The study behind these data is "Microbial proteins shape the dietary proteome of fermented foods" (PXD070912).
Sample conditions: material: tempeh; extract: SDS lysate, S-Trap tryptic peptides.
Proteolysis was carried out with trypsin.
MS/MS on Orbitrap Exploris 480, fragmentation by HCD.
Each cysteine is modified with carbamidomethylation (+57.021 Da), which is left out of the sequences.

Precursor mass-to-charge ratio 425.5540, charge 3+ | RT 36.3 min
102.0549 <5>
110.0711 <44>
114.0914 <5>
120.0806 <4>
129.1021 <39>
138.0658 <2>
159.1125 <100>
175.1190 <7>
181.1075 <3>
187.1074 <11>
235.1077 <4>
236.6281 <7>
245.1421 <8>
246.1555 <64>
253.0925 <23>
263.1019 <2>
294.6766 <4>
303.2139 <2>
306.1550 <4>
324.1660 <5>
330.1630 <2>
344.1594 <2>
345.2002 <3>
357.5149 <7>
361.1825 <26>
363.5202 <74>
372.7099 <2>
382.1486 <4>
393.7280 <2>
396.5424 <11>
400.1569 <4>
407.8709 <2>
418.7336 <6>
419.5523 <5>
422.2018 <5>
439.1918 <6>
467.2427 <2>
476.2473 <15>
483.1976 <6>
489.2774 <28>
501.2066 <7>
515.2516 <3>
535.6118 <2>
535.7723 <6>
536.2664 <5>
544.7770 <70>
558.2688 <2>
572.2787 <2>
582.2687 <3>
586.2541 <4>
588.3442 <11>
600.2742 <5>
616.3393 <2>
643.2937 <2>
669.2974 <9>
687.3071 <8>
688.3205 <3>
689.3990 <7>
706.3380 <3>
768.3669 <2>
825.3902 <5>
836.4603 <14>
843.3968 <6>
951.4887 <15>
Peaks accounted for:
110.0711  imm. H
120.0806  imm. F
159.1125  a2
175.1190  y1
187.1074  b2
235.1077  DF-CO internal
236.6281  y4-NH3 2+
245.1421  y4 2+
246.1555  y2
253.0925  HD internal
263.1019  DF internal
294.6766  y5 2+
306.1550  b3-H2O
324.1660  b3
344.1594  b6 2+
345.2002  y6 2+
361.1825  y3
363.5202  y9 3+
396.5424  y10 3+
418.7336  y7 2+
419.5523  p-H2O 3+
439.1918  b4
467.2427  y8-H2O 2+
476.2473  y8 2+
489.2774  y4
501.2066  HDFT internal
515.2516  b9 2+
535.7723  y9-H2O 2+
536.2664  y9-NH3 2+
544.7770  y9 2+
588.3442  y5
669.2974  b6-H2O
687.3071  b6
689.3990  y6
768.3669  b7-H2O
836.4603  y7
951.4887  y8
Putative peptide: SVHDFTVKDAR
Chance of being right: 99%
Other possibilities: none found
Mass error: -1.0 ppm
Cleavages seen: 10 of 10